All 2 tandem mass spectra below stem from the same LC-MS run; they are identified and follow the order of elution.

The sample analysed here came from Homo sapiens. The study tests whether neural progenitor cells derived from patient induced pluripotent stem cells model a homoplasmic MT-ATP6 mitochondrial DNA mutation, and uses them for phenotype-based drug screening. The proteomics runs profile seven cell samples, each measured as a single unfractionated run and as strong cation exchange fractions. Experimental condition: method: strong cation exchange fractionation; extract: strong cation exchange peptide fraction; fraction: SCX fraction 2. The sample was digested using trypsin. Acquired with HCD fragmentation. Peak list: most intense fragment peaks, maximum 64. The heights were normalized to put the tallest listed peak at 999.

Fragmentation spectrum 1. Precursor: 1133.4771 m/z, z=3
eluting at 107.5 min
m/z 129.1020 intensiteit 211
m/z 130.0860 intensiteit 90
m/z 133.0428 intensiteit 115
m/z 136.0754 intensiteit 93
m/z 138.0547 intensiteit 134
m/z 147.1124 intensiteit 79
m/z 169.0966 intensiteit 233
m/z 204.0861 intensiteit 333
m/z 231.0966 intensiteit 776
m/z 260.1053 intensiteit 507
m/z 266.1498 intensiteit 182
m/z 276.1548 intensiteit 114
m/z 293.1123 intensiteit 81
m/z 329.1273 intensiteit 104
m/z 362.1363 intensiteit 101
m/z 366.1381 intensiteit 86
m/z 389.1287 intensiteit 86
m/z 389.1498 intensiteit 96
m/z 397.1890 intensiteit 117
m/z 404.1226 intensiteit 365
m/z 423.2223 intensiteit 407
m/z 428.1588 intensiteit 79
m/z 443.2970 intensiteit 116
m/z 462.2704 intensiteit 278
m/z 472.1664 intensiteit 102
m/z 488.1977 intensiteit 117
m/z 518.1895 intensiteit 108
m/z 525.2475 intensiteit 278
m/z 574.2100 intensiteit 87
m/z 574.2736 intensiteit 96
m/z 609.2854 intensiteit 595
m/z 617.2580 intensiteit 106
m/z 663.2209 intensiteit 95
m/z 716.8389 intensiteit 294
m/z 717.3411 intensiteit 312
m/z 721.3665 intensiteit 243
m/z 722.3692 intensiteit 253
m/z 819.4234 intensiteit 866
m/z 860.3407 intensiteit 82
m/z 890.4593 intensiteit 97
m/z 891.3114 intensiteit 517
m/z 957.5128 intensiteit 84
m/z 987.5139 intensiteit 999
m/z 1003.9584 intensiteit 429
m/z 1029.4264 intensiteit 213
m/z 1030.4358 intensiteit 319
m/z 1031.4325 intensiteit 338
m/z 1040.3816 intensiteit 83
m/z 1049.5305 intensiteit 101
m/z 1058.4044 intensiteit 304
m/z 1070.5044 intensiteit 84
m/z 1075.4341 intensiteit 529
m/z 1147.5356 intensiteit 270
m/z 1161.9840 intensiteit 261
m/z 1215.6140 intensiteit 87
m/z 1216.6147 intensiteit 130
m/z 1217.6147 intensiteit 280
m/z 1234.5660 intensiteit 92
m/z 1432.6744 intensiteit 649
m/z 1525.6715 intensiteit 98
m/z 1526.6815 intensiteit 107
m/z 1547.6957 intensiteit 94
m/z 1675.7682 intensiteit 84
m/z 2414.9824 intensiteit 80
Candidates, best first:
1. VC(+57.02)ELDENNTPMC(+57.02)VC(+57.02)QDPTSC(+57.02)PAPIGEFEK as its M+1 isotope (highly likely, 90%)
Elemental formula: C139H217N37O52S5
Protein's organism: Homo sapiens
Peak labels:
- 129.1020: y1-H2O
- 130.0860: y1-NH3
- 133.0428: imm. C(cam)
- 147.1124: y1
- 169.0966: int PA
- 260.1053: b2
- 266.1498: int PAP
- 276.1548: y2
- 329.1273: int C(+57.02)PA
- 389.1287: int PMC(+57.02)
- 389.1498: b3
- 404.1226: int C(+57.02)QD
- 423.2223: y3
- 488.1977: int PMC(+57.02)V
- 518.1895: int C(+57.02)ELD
- 574.2736: y10++
- 609.2854: y5
- 617.2580: b5
- 716.8389: y13++
- 717.3411: y13++ isotope
- 722.3692: y6
- 819.4234: y7
- 860.3407: b7
- 890.4593: y8
- 987.5139: y9
- 1058.4044: b9-NH3
- 1075.4341: b9
- 1147.5356: y10
- 1161.9840: y20++
- 1234.5660: y11
- 1432.6744: y13
- 1547.6957: y14
- 1675.7682: y15

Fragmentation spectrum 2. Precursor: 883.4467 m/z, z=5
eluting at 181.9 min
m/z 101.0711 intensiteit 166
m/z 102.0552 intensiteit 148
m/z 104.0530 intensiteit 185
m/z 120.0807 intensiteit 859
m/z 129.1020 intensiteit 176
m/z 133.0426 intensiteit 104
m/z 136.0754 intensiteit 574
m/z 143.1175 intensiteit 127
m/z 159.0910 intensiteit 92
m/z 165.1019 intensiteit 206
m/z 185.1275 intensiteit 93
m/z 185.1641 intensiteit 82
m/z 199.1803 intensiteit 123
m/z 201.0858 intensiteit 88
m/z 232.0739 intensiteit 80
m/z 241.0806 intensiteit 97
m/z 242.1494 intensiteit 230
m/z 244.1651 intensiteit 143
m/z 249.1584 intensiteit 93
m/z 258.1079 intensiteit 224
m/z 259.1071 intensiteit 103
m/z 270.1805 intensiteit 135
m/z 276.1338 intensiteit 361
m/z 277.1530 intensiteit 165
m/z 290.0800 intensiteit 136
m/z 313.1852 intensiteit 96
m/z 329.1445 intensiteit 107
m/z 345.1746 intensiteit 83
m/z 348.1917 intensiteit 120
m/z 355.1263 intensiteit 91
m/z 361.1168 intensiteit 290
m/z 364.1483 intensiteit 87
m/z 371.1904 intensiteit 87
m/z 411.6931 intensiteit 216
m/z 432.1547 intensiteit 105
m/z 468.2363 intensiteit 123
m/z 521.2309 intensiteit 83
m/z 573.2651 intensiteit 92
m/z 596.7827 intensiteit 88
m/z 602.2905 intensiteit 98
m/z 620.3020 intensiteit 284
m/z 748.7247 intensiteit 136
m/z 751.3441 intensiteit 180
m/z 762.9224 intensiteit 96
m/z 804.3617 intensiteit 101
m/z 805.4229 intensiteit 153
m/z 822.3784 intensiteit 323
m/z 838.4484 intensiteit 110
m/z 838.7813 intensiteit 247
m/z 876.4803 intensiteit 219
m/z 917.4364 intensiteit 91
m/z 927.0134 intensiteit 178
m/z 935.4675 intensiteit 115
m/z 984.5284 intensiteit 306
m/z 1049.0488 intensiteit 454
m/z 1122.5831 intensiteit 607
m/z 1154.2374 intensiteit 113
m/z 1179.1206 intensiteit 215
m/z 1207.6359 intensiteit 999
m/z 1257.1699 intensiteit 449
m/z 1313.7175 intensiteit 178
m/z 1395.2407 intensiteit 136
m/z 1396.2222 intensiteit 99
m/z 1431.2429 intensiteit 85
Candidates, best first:
1. FQSSAVMALQEAC(+57.02)EAYLVGLFEDTNLC(+57.02)AIHAKRVTIMPK as its M+1 isotope (highly likely, 90%)
Elemental formula: C194H311N51O58S4
Protein's organism: Homo sapiens
Peak labels:
- 101.0711: imm. Q
- 102.0552: imm. E
- 104.0530: imm. M
- 120.0807: imm. F
- 129.1020: y1-H2O
- 133.0426: imm. C(cam)
- 136.0754: imm. Y
- 185.1275: int AL
- 201.0858: int EA
- 232.0739: int AC(+57.02)
- 242.1494: int LQ
- 244.1651: y2
- 249.1584: int YL-CO
- 258.1079: int QE
- 259.1071: b2-NH3
- 270.1805: int LVG
- 276.1338: b2
- 277.1530: int YL
- 290.0800: int C(+57.02)E
- 313.1852: int ALQ
- 329.1445: int QEA
- 345.1746: int SSAV
- 348.1917: int AYL
- 361.1168: int EAC(+57.02)
- 364.1483: int EAY
- 371.1904: int LQE
- 432.1547: int AC(+57.02)EA
- 521.2309: b5
- 602.2905: b6-H2O
- 620.3020: b6
- 748.7247: y19+++
- 751.3441: b7
- 762.9224: y13++
- 804.3617: b8-H2O
- 805.4229: y21+++
- 822.3784: b8
- 838.4484: y22+++
- 838.7813: y22+++ isotope
- 927.0134: y16++
- 935.4675: b9
- 984.5284: y17++
- 1049.0488: y18++
- 1122.5831: y19++
- 1179.1206: y20++
- 1207.6359: y21++
- 1257.1699: y22++
- 1313.7175: y23++
- 1395.2407: y24++